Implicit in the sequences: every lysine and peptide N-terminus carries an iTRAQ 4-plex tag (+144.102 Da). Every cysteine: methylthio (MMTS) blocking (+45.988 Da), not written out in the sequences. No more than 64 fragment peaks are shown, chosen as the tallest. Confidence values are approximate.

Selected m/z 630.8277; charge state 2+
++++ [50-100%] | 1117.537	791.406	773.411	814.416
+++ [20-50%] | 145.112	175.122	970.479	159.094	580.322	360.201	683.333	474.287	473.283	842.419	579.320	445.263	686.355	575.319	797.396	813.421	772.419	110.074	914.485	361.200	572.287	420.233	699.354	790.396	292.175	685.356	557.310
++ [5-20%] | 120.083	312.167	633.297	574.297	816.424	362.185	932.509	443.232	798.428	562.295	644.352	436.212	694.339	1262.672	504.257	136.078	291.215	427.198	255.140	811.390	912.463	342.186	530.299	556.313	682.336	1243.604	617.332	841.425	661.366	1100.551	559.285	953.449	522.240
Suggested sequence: FQFDQYLR
Reliability: probable, 90%
Modifications: only the fixed ones
Chemical formula: C57[13C]3H85N14[15N]O15
Share of listed intensity explained: 13%
Backbone bonds with an ion: 5 of 7
Measured neutral mass: 1259.641 Da
Order not fixed by the main ion series: Q5-L7
Fragment annotation:
ion	m/z
y(1)+	175.122
y(4)+	579.320
b(2)+	420.233
b(1)+	292.175
F immonium	120.083
y(4)-NH3+	562.295
y(5)+	694.339
Y immonium	136.078
b(4)+	682.336
y(6)+	841.425

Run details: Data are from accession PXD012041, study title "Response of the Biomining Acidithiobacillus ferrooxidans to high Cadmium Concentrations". Biological source: Acidithiobacillus ferrooxidans ATCC 53993. Cells washed, sonicated; proteins precipitated, reduced (TCEP), alkylated (MMTS), trypsin-digested, iTRAQ 4-plex labelled (114 control, 115 adapted 100 mM CdSO4, 116 75 mM CdSO4 shock), pooled; nanoLC C18 250 min gradient, TripleTOF 5600 IDA. The sample: strain: ATCC 53993; material: cells; itraq mix: control (114), adapted to 100 mM CdSO4 (115), 60 min shock in 75 mM CdSO4 (116). The proteins had been digested by trypsin. Which instrument? TripleTOF 5600.